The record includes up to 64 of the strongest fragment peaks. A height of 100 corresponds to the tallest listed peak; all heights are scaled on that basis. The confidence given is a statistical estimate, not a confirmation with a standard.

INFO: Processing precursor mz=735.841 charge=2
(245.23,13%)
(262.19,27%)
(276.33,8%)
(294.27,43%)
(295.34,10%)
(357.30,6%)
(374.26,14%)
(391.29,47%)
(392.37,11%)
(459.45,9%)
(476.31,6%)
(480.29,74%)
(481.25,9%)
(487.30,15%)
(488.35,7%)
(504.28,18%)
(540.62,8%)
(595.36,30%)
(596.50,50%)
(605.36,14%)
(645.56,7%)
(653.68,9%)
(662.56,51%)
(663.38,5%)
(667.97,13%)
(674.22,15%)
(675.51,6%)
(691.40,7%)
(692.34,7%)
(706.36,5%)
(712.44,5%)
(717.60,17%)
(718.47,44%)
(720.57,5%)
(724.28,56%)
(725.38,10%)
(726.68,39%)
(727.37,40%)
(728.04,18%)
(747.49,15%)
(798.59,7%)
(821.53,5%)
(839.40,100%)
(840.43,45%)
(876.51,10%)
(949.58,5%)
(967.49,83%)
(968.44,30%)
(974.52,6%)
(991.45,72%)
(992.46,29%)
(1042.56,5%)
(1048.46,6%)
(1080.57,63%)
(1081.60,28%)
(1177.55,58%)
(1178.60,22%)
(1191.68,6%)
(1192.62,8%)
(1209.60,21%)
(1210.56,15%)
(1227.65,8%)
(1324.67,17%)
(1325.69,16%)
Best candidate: FNELKDEN[+0.9840]GEFK, probability 99%
Backbone bonds with an ion: 11 of 11
Fragment assignments: 839.40 is y7, 967.49 is y8, 480.29 is y4, 991.45 is b8, 1080.57 is y9, 1177.55 is b10, 724.28 is y6, 662.56 is y11^2, 391.29 is b3, 840.43 is y7 isotope, 294.27 is y2, 726.68 is p-18^2, 968.44 is y8 isotope, 595.36 is y5, 992.46 is b8 isotope, 1081.60 is y9 isotope, 262.19 is b2, 1178.60 is b10 isotope, 1209.60 is y10, 504.28 is b4, 1324.67 is b11, 1325.69 is b11 isotope, 487.30 is b4-17, 1210.56 is y10 isotope, 747.49 is b6, 374.26 is b3-17 or b6^2, 605.36 is y10^2, 245.23 is b2-17, 392.37 is b3 isotope, 876.51 is b7, 725.38 is y6 isotope, 481.25 is y4 isotope, 1192.62 is y10-17, 276.33 is y2-18, 488.35 is b4-17 isotope, 974.52 is b8-17, 1191.68 is y10-18, 476.31 is a4, 1048.46 is b9, 706.36 is y6-18, 949.58 is y8-18, 821.53 is y7-18

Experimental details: Species in the dataset: Bathymodiolus thermophilus and Bathymodiolus azoricus. Conditions of this sample: material: gill tissue. Digestion enzyme: trypsin. Fragment masses are of low resolution, good to about 0.5 m/z.